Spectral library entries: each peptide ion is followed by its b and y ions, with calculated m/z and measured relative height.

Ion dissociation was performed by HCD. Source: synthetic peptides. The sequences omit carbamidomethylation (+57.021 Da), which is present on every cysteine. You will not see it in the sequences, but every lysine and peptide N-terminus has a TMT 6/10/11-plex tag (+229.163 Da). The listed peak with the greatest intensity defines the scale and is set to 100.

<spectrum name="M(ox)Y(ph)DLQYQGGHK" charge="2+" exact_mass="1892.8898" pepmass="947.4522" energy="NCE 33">
<mz_array>376.276 377.206 513.335 570.356 627.378 735.262 755.436 759.353 918.500 976.405 1046.558 1139.468 1159.642 1267.527 1274.669 1324.548 1381.570 1518.629</mz_array>
<intensity_array>100 16 41 29 82 52 37 9 66 32 25 16 76 13 13 10 9 16</intensity_array>
<assignment>"y1" "b1" "y2" "y3" "y4" "b3" "y5" "y10++" "y6" "b5" "y7" "b6" "y8" "b7" "y9" "b8" "b9" "b10"</assignment>
</spectrum>

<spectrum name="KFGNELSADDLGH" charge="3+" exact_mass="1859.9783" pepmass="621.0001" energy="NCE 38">
<mz_array>156.077 213.098 294.218 326.182 367.752 396.263 441.209 453.284 517.805 556.236 574.347 587.428 617.863 653.382 710.895 714.305 734.497 768.409 791.518 824.951 853.462 905.561 1034.604 1147.688</mz_array>
<intensity_array>100 48 5 9 3 4 3 12 57 1 29 6 25 6 24 1 2 57 1 2 3 2 4 2</intensity_array>
<assignment>"y1" "y2" "b1++" "y3" "b2++" "b3++" "y4" "b4++" "b5++" "y5" "b6++" "b1" "b7++" "b8++" "b9++" "y7" "b2" "b10++" "b3" "b11++" "b12++" "b4" "b5" "b6"</assignment>
</spectrum>

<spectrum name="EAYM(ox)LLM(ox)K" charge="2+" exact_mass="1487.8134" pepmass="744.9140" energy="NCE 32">
<mz_array>359.213 376.276 430.250 523.311 593.313 636.395 740.349 749.479 853.433 896.515 966.517 1059.578 1113.552 1130.615</mz_array>
<intensity_array>100 92 85 37 78 29 39 26 45 9 38 9 13 18</intensity_array>
<assignment>"b1" "y1" "b2" "y2" "b3" "y3" "b4" "y4" "b5" "y5" "b6" "y6" "b7" "y7"</assignment>
</spectrum>